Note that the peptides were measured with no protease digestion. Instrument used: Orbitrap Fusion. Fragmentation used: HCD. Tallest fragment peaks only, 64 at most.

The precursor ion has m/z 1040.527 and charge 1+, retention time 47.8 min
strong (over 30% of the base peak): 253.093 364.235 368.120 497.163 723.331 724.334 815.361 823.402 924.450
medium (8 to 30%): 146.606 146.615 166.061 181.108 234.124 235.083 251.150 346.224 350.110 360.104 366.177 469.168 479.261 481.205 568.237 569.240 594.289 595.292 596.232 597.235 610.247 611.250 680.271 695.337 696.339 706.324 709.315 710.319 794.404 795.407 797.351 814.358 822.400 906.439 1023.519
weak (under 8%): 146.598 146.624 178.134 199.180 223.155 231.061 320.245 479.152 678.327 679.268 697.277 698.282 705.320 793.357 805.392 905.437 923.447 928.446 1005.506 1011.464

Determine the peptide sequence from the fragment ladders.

The precursor ion (m/z 1040.527, charge 1+) has a neutral mass of 1039.520 Da.

Beginning at a proton (1.007), read the b ions from the N-terminus:
b? 364.235: +363.228 = an open gap
b? 479.261: +115.026 = D
b? 594.289: +115.028 = D
b? 723.331: +129.042 = E
b? 822.400: +99.069 = V
b? 923.447: +101.047 = T
Last b -> MH+ - H2O (whole peptide): 99.07 = V

From these steps alone: (363.228 Da)DDEVTV.

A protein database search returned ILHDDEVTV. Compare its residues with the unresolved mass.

363.228 = ILH (calculated 363.227)
The peptide's calculated mass is 1039.519 Da.

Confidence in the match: 99%
Assignments:
ion	m/z
a2	199.18
b3	364.24
b4	479.26
b5	594.29
a6	695.34
b6-H2O	705.32
b6	723.33
a7	794.40
y7	814.36
b7	822.40
b8-H2O	905.44
b8	923.45